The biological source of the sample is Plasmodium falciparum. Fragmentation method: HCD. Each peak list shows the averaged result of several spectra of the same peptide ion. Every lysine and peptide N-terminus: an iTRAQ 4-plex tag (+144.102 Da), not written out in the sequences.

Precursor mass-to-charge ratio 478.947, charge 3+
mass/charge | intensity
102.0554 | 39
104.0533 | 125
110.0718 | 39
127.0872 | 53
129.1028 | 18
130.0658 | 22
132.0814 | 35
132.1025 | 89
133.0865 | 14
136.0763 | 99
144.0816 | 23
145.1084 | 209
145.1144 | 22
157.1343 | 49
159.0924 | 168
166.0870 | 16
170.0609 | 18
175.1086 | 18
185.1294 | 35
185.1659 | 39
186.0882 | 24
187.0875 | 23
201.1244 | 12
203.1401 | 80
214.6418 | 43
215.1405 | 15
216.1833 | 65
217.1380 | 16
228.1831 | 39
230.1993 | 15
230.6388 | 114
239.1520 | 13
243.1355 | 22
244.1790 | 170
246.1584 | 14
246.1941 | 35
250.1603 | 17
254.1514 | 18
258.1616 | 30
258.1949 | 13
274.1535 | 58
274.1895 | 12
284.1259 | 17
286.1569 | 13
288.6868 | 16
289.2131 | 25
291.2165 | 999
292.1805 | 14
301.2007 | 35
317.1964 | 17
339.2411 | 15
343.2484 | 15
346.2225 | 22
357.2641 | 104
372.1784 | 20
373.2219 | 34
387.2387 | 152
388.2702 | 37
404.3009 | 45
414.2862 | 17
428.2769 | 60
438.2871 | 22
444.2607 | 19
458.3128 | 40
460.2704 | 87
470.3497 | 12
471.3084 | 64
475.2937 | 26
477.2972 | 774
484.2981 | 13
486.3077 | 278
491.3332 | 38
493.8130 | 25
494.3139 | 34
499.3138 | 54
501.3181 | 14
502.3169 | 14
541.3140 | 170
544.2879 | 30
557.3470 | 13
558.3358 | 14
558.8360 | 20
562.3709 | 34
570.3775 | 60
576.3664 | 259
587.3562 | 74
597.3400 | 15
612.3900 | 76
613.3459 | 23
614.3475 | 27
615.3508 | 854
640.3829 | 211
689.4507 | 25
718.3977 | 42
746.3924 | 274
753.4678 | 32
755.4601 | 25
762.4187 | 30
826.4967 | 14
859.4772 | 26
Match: VLEEMIVWK - 99%
PTMs: only the fixed ones
Formula: C62[13C]6H111N13[15N]2O16S
Monoisotopic mass: 1433.8196 Da
Peak identities: Imm-E at 102.0554; Imm-M at 104.0533; tag ion at 145.1084; Imm-W at 159.0924; int LE-CO at 215.1405; a1 at 216.1833; y2-NH3^2 at 230.6388; y2^2 at 239.1520; int LE at 243.1355; b1 at 244.1790; int VW-CO at 258.1616; y1-NH3 at 274.1895; int VW at 286.1569; y3^2 at 288.6868; y1 at 291.2165; b2 at 357.2641; int LEE at 372.1784; a3 at 458.3128; y2-NH3 at 460.2704; y2 at 477.2972; b3 at 486.3077; y3 at 576.3664; a4 at 587.3562; b4-H2O at 597.3400; b4 at 615.3508; y4 at 689.4507; a5 at 718.3977; b5 at 746.3924; b6 at 859.4772